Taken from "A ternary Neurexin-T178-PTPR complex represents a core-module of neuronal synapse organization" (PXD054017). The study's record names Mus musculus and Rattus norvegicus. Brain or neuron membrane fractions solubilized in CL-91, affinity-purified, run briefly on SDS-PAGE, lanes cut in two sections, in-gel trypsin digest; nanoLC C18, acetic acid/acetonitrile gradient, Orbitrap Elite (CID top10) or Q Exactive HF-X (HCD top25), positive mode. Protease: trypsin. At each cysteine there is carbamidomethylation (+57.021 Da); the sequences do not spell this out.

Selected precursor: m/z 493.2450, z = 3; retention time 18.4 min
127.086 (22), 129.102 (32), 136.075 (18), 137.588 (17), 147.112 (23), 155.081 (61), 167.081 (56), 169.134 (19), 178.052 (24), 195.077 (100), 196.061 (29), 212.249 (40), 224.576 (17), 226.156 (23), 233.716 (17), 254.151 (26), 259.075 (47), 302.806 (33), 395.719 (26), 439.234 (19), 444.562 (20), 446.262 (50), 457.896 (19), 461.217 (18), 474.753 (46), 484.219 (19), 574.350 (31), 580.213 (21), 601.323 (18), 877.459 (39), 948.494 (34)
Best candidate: EM[+15.9949]GPVASTDKPTTK, 99%
Elemental formula: C61H104N16O24S
Theoretical neutral mass: 1476.7130 Da
Matched intensity: 41%
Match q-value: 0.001
Species: Rattus norvegicus
Order taken from the database: E1-M2, G3-V5, T8-D9, P11-T13
Fragment annotation: 446.262 = y4; 259.075 = b2-H2O; 474.753 = y9++; 877.459 = y8; 948.494 = y9; 129.102 = y1-H2O; 574.350 = y5; 254.151 = internal-GPV; 395.719 = y7++; 147.112 = y1; 439.234 = y8++; 601.323 = y12++